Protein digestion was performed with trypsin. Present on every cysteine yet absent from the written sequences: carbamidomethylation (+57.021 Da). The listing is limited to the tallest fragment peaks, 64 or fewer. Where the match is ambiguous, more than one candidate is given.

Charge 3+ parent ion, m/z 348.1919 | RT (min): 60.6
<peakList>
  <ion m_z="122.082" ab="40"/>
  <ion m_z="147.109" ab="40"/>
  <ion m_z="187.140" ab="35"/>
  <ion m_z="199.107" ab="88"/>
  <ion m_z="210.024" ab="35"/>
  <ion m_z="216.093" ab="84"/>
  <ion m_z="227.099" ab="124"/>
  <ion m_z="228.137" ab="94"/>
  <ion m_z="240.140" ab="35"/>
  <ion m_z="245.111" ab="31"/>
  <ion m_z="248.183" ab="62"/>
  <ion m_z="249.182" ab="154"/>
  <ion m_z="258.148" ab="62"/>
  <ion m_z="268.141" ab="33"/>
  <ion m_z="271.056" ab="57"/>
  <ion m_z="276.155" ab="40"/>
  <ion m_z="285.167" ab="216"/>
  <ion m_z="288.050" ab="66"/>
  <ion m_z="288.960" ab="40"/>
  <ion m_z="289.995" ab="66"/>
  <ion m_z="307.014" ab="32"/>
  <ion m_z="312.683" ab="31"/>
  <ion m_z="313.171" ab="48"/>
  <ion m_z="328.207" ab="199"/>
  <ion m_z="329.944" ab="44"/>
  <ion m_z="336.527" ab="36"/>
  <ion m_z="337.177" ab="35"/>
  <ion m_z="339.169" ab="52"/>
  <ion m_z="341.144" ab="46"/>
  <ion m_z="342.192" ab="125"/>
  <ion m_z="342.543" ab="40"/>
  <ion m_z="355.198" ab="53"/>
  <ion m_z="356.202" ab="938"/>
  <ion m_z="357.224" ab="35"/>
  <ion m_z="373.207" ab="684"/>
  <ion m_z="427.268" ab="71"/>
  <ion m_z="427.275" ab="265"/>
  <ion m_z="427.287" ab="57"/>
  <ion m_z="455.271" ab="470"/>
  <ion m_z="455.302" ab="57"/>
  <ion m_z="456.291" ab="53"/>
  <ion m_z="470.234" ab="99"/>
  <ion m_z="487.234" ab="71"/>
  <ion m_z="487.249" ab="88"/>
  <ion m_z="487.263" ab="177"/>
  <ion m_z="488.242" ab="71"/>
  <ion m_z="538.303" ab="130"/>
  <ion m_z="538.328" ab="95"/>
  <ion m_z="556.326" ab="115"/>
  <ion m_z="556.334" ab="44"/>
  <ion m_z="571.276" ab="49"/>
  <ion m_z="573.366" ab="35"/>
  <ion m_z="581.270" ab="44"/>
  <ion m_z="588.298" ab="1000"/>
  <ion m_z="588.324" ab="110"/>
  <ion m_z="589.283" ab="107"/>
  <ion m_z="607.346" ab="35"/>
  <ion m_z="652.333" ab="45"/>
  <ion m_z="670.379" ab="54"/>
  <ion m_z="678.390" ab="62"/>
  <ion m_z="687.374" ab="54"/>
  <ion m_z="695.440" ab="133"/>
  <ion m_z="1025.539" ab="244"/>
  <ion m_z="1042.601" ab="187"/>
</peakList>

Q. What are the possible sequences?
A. RQAVTNPEK, probability 99%

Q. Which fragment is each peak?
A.
588.298	y5
356.202	b3
373.207	y3
455.271	b4
427.275	a4
285.167	b2
328.207	a3
538.303	b5-H2O
342.192	p-H2O+++
556.326	b5
228.137	b4++
487.249	y4
258.148	y2-H2O
687.374	y6
355.198	y3-H2O
571.276	y5-NH3
341.144	int(NPE)
276.155	y2
268.141	b2-NH3

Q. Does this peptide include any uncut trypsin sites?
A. Yes: after R1 (1 in all).

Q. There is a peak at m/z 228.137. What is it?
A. The ion at m/z 228.137 is b4++, corresponding to the first 4 residues (RQAV), charge 2+.

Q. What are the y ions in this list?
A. y2, y3, y4, y5 and y6.

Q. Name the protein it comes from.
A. Chaperone protein DnaK (dnaK, P55994, Helicobacter pylori), residues 56 to 64.